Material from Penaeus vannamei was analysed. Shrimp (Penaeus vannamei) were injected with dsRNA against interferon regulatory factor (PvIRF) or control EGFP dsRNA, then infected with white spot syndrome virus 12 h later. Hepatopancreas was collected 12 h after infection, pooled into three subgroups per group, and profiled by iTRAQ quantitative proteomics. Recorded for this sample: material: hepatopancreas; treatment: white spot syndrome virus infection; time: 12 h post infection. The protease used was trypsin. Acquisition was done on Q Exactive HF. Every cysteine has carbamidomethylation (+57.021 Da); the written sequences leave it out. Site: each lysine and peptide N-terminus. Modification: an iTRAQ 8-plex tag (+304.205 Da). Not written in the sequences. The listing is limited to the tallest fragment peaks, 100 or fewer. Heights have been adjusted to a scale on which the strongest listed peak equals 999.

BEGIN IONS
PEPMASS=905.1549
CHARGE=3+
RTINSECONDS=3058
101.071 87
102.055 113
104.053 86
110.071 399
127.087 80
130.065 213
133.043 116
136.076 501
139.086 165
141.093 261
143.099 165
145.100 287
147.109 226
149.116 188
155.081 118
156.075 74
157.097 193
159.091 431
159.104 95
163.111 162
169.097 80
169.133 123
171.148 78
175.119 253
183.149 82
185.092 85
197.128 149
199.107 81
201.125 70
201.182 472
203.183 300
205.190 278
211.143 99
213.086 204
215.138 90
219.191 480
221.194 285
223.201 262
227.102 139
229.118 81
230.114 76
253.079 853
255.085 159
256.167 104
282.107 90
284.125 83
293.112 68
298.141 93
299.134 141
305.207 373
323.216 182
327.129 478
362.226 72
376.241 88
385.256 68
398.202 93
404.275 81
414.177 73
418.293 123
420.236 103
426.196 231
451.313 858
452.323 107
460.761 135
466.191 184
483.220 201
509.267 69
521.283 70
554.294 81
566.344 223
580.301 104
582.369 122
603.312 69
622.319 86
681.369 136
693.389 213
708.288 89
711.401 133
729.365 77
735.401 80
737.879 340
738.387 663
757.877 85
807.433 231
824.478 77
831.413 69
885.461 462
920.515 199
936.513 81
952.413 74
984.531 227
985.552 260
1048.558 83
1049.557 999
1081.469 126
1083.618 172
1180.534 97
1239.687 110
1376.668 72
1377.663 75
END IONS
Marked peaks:
y1 +K	451.313
y2 +D	566.344
y3 +N[+0.9840]	681.369
y4 +G	738.387
y5 +F	885.461
y6 +V	984.531
y9 +GVV	1239.687
b2 +GM[+15.9949]	509.267
b3 +A	580.301
b4 +L	693.389
b5 +N	807.433
b6 +L	920.515
b7 +E	1049.557
int(VGV)	256.167
int(PDN)	327.129
int(PDNV)	426.196
int(PDNVG)	483.220
immonium E	102.055
immonium M	104.053
Assignment: GM[+15.9949]ALNLEPDNVGVVVFGN[+0.9840]DK
P(correct): 99%
Modifications: oxidation on M2 and deamidation on N18; Monoisotopic mass: 2712.4254 Da; Precursor mass error: +6.4 ppm; Matched intensity: 30%; Bond coverage: 13 of 19; Order not shown by the fragments: G1-M2, P8-V11, G12-V14